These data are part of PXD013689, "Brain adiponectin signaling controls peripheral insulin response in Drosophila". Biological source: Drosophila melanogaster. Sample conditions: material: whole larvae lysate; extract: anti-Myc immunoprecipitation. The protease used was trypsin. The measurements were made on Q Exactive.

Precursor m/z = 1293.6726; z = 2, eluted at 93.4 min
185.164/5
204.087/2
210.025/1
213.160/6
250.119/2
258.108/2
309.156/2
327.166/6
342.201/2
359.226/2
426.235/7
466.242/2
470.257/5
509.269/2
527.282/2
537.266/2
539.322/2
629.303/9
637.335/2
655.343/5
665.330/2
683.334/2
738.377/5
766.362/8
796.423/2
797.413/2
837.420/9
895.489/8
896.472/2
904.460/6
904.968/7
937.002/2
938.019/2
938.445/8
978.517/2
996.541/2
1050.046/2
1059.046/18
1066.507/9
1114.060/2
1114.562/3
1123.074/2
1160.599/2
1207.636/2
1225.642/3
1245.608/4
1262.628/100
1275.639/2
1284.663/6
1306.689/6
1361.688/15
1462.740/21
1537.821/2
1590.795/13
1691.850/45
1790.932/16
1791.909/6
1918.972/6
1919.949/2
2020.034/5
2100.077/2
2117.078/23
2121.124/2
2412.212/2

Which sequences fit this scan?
{"IVEQPTQVTQTVPVQTAHYYQR": "near certain, 99%"}

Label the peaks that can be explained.
m/z 185.164: a2
m/z 213.160: b2
m/z 258.108: internal-EQ
m/z 309.156: internal-QPT-H2O
m/z 327.166: internal-QPT
m/z 342.201: b3
m/z 426.235: internal-PTQV
m/z 466.242: y3
m/z 470.257: b4
m/z 527.282: internal-PTQVT
m/z 629.303: y4
m/z 655.343: internal-PTQVTQ
m/z 766.362: y5
m/z 796.423: b7
m/z 837.420: y14-H2O++
m/z 895.489: b8
m/z 938.445: y7
m/z 978.517: b9-H2O
m/z 996.541: b9
m/z 1050.046: y18-H2O++
m/z 1059.046: y18++
m/z 1066.507: y8
m/z 1114.060: y19-H2O++
m/z 1114.562: y19-NH3++
m/z 1123.074: y19++
m/z 1207.636: b11-H2O
m/z 1225.642: b11
m/z 1245.608: y10-NH3
m/z 1262.628: y10
m/z 1284.663: precursor-H2O++
m/z 1306.689: b12-H2O
m/z 1361.688: y11
m/z 1462.740: y12
m/z 1590.795: y13
m/z 1691.850: y14
m/z 1790.932: y15
m/z 1918.972: y16
m/z 2020.034: y17
m/z 2100.077: y18-NH3
m/z 2117.078: y18
m/z 2121.124: b19
m/z 2412.212: b21

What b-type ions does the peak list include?
b2, b3, b4, b7, b8, b9, b11, b19 and b21.